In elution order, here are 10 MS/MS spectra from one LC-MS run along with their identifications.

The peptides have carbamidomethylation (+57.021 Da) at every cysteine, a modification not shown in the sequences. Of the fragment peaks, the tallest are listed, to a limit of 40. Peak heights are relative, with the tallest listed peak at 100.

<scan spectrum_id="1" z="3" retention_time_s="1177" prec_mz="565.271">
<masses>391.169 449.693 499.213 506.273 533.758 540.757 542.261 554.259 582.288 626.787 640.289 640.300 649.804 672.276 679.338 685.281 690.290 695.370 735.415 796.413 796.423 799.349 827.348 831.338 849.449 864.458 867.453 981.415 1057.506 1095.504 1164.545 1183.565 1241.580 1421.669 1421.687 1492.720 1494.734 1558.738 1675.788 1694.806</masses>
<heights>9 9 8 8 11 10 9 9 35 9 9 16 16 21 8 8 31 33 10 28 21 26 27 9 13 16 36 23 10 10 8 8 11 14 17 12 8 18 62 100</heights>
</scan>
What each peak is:
m/z 582.288: y5
m/z 695.370: y6 +I
m/z 796.423: y7 +T
m/z 867.453: y8 +A
m/z 1492.720: y13
m/z 690.290: b7
m/z 827.348: b8 +H
m/z 449.693: b9^2 +A
m/z 1183.565: b12 +TIA
m/z 849.449: y8-H2O
m/z 672.276: b7-H2O
m/z 981.415: b10-H2O
m/z 640.289: b13-H2O^2
m/z 799.349: a8
Peptide matches:
* GGSHSYTHATIANYSK, probability 0.90
Intensity explained: 41%
Cleavages seen: 7 of 15
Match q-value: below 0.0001
Order not fixed by the main ion series: G1-S3, H4-T7, N13-K16

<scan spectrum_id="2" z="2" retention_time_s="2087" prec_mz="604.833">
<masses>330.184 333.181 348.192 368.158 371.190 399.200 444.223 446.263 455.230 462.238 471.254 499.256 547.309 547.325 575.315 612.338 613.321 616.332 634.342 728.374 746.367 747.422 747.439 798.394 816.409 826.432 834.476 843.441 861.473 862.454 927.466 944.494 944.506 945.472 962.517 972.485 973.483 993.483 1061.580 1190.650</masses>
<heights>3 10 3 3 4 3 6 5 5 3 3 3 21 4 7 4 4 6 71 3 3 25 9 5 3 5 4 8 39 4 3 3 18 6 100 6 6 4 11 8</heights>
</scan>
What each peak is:
m/z 333.181: y3 +DAK
m/z 446.263: y4 +I
m/z 547.309: y5 +T
m/z 634.342: y6 +S
m/z 747.422: y7 +L
m/z 861.473: y8 +N
m/z 962.517: y9 +T
m/z 1061.580: y10 +V
m/z 348.192: b3 +FVT
m/z 462.238: b4 +N
m/z 575.315: b5 +L
m/z 616.332: y6-H2O
m/z 843.441: y8-H2O
m/z 944.506: y9-H2O
m/z 945.472: y9-NH3
m/z 330.184: b3-H2O
m/z 444.223: b4-H2O
m/z 746.367: b7-NH3
m/z 973.483: b9-H2O
m/z 547.325: a5
Peptide matches:
* FVTNLSTIDAK, probability 0.99
Intensity explained: 80%
Cleavages seen: 8 of 10
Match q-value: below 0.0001
Order not fixed by the main ion series: D9-K11

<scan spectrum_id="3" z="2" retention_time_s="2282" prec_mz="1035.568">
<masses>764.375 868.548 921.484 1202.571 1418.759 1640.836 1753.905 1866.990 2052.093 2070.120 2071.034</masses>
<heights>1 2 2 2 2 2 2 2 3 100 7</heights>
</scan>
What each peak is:
m/z 868.548: y8
m/z 1202.571: b10
m/z 764.375: b13^2 +PDI
m/z 1640.836: b14 +L
m/z 1753.905: b15 +I
m/z 1866.990: b16 +L
m/z 2070.120: parent
Peptide matches:
* LIACHHENVQPDILILGK, probability 0.90
Intensity explained: 90%
Cleavages seen: 5 of 17
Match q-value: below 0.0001
Order not fixed by the main ion series: L1-Q10, P11-I13, G17-K18

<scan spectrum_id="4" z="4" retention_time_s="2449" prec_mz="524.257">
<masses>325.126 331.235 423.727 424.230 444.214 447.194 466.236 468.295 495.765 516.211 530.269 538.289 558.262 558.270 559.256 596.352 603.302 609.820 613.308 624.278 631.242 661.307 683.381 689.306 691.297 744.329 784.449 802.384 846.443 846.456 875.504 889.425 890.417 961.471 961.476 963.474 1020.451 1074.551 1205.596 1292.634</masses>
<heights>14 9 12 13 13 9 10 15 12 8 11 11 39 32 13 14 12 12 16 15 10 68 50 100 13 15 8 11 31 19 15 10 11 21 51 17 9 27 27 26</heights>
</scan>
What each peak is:
m/z 331.235: y3 +IAK
m/z 468.295: y4 +H
m/z 596.352: y5 +Q
m/z 683.381: y6 +S
m/z 846.443: y7 +Y
m/z 423.727: y7^2
m/z 961.476: y8 +D
m/z 1074.551: y9 +L
m/z 1205.596: y10 +M
m/z 603.302: y10^2
m/z 1292.634: y11 +S
m/z 890.417: y15^2
m/z 444.214: b4
m/z 558.262: b5 +N
m/z 689.306: b6 +M
m/z 802.384: b7 +L
m/z 889.425: b8 +S
m/z 1020.451: b9 +M
m/z 558.270: b10-H2O^2
m/z 530.269: a5
m/z 661.307: a6
Peptide matches:
* TGRENMLSMLDYSQHIAK, probability 0.99
Intensity explained: 70%
Cleavages seen: 13 of 17
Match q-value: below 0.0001
Order not fixed by the main ion series: T1-R3, I16-K18

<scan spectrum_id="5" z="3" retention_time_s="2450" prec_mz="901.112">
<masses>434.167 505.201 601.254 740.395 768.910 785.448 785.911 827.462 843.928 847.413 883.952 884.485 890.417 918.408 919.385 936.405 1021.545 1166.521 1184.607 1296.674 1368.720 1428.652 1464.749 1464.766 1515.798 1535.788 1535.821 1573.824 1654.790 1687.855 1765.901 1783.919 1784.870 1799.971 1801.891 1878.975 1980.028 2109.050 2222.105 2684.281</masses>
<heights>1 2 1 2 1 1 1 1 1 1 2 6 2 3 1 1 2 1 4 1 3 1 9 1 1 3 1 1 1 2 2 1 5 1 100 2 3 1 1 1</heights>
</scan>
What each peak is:
m/z 785.448: y7
m/z 1296.674: y12
m/z 1464.749: y14 +PA
m/z 1535.788: y15 +A
m/z 1765.901: y17 +MV
m/z 1878.975: y18 +I
m/z 1980.028: y19 +T
m/z 2109.050: y20 +E
m/z 936.405: b8
m/z 1166.521: b10 +MV
m/z 918.408: b8-H2O
m/z 919.385: b8-NH3
Peptide matches:
* YSNNNETIMVAPAGGFYSNPELGKK, probability 0.90
Intensity explained: 16%
Cleavages seen: 8 of 24
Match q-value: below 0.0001
Order not fixed by the main ion series: Y1-N5, M9-V10, P12-A13, G14-S18, N19-K25

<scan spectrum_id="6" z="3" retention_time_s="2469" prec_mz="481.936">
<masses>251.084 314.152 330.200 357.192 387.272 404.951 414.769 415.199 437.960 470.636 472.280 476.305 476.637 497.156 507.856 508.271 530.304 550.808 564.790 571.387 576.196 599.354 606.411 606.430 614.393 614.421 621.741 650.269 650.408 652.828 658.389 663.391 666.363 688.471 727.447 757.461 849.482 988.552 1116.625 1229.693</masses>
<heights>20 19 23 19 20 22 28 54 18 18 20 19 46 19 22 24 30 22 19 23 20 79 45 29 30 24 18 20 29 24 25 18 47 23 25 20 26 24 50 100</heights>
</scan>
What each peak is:
m/z 387.272: y3 +VIR
m/z 599.354: y5 +PD
m/z 727.447: y6 +K
m/z 988.552: y8 +NF
m/z 1116.625: y9 +Q
m/z 1229.693: y10 +L
Peptide matches:
* DVLQNFKPDVIR, probability 0.99
Intensity explained: 26%
Cleavages seen: 6 of 11
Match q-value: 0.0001
Order not fixed by the main ion series: D1-V2, N5-F6, P8-D9, V10-R12

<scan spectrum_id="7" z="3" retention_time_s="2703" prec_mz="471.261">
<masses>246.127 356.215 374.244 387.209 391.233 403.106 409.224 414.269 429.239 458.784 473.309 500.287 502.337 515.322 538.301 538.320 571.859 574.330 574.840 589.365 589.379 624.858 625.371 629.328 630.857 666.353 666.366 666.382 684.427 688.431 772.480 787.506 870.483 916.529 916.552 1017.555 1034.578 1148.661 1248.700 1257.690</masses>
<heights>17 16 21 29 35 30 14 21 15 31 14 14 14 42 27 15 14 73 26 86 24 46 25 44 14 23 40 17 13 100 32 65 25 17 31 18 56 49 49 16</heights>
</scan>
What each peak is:
m/z 772.480: y7
m/z 1034.578: y9 +FD
m/z 574.330: y10^2 +L
m/z 1248.700: y11 +T
m/z 624.858: y11^2
m/z 870.483: y8-NH3
m/z 1017.555: y9-NH3
Peptide matches:
* YTLFDASGRLLR, probability 0.90
Intensity explained: 24%
Cleavages seen: 4 of 11
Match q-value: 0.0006
Order not fixed by the main ion series: F4-D5, A6-R12

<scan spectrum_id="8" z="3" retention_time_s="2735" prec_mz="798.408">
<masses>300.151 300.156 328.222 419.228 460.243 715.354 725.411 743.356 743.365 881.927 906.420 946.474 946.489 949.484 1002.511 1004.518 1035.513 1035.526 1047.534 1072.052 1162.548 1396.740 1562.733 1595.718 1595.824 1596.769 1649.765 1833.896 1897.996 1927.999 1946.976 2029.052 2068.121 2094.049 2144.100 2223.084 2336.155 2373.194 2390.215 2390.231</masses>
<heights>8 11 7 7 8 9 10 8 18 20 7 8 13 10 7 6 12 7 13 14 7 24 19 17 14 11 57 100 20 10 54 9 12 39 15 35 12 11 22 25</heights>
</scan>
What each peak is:
m/z 460.243: y4
m/z 743.356: y7 +PAD
m/z 906.420: y8 +Y
m/z 1562.733: y14
m/z 1649.765: y15 +S
m/z 881.927: y16^2 +I
m/z 1833.896: y17 +A
m/z 1946.976: y18 +I
m/z 2094.049: y19 +F
m/z 1047.534: y19^2
m/z 2223.084: y20 +E
m/z 2336.155: y21 +I
m/z 300.156: b3 +GIE
Peptide matches:
* GIEFIAISANDVEKYPADSPEK, probability 0.99
Intensity explained: 53%
Cleavages seen: 11 of 21
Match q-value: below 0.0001
Order not fixed by the main ion series: A9-K14, P16-D18, S19-K22

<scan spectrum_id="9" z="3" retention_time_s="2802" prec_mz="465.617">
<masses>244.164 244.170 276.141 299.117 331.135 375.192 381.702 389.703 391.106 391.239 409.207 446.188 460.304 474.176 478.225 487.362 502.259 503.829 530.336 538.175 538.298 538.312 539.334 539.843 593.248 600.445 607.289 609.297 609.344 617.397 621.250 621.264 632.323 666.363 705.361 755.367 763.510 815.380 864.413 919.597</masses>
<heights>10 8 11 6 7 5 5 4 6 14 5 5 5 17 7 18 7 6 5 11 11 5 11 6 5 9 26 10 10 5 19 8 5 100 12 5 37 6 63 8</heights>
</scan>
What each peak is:
m/z 487.362: y4
m/z 600.445: y5 +L
m/z 763.510: y6 +Y
m/z 919.597: y8 +GV
m/z 460.304: y8^2
m/z 539.334: y10^2 +AS
m/z 530.336: y10-H2O^2
Peptide matches:
* FGIASGVYLLKVK, probability 0.90
Intensity explained: 18%
Cleavages seen: 5 of 12
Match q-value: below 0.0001
Order not fixed by the main ion series: F1-I3, A4-S5, G6-V7, L10-K13

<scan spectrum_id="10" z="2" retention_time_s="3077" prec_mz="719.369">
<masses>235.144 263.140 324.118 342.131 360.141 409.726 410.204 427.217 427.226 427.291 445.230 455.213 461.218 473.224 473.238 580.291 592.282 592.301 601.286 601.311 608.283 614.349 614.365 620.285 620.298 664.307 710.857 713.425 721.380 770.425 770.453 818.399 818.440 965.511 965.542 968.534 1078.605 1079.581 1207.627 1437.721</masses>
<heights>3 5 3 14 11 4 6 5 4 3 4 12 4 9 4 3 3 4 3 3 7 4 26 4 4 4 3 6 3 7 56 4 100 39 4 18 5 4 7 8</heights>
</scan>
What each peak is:
m/z 721.380: y6
m/z 818.440: y7 +P
m/z 409.726: y7^2
m/z 965.511: y8 +F
m/z 1078.605: y9 +L
m/z 1207.627: y10 +E
m/z 360.141: b3 +ETE
m/z 473.224: b4 +L
m/z 620.298: b5 +F
m/z 342.131: b3-H2O
m/z 455.213: b4-H2O
m/z 445.230: a4
m/z 592.301: a5
m/z 710.857: parent-NH3^2
m/z 1437.721: parent
Peptide matches:
* ETELFPELNFAK, probability 0.90
Intensity explained: 54%
Cleavages seen: 5 of 11
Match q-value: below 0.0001
Order not fixed by the main ion series: E1-T2, E7-K12

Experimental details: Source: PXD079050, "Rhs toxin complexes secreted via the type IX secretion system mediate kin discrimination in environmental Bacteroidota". The material is from Chryseobacterium nematophagum. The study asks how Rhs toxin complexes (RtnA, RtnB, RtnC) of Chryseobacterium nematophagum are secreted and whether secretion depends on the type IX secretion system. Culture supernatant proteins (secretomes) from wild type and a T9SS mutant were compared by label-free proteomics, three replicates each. Recorded for this sample: material: culture supernatant (secreted proteins); genotype: wild type; time: overnight culture; extract: TCA precipitation. The digestion used trypsin. MS used: timsTOF HT.